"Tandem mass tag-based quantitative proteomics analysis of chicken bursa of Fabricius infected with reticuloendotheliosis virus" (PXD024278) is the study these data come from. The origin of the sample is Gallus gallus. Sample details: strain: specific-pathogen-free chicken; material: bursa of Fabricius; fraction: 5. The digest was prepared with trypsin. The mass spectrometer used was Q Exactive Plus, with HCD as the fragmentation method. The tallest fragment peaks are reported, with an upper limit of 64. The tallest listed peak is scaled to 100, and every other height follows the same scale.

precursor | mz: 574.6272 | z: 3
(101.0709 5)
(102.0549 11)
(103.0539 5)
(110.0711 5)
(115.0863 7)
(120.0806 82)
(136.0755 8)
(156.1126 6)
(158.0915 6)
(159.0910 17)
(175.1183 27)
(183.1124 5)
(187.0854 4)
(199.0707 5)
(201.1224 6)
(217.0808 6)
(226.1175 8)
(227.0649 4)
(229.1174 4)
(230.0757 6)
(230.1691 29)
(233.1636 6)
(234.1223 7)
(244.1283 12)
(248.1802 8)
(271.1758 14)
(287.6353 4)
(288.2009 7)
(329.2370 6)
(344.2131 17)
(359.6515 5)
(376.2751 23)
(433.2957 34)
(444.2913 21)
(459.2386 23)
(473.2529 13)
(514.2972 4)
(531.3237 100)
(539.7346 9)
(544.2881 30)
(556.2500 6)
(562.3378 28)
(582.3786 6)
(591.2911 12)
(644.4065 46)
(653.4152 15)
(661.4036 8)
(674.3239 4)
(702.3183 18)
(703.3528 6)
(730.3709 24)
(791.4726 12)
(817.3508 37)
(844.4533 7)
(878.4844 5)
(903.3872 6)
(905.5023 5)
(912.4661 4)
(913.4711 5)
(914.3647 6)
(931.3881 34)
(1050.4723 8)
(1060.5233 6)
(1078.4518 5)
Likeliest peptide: (tmt)-NDDQDNFISGVLR
Confidence in the match: very high
Modified residues: a TMT 6/10/11-plex tag on the N-terminus | Molecular formula: C70[13C]4H117N20[15N]O26 | Calculated monoisotopic mass: 1720.8583 Da | Intensity explained: 59% | Bonds covered: 10 of 12 | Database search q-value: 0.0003 | Measured neutral mass: 1720.860 Da | Stretches of unproven order: D3-Q4, G10-V11
Marked peaks: 101.0709 -> Imm-Q, 120.0806 -> Imm-F, 158.0915 -> y1-17, 175.1183 -> y1, 183.1124 -> int IS-18, 201.1224 -> int IS, 226.1175 -> int SGV-18, 230.0757 -> int DN, 230.1691 -> tag ion, 244.1283 -> int SGV, 271.1758 -> y2-17, 288.2009 -> y2, 344.2131 -> b1, 444.2913 -> y4, 459.2386 -> b2, 514.2972 -> y5-17, 531.3237 -> y5, 556.2500 -> b3-18, 644.4065 -> y6, 674.3239 -> a4, 702.3183 -> b4, 791.4726 -> y7, 817.3508 -> b5, 914.3647 -> b6-17, 931.3881 -> b6, 1078.4518 -> b7
Looks chimeric with: (tmt)-NEAWLSEVEGK(tmt), 3+, precursor 573.98. Ions: 376.2751 -> y1, 433.2957 -> y2, 473.2529 -> b2, 544.2881 -> b3, 562.3378 -> y3, 661.4036 -> y4, 730.3709 -> b4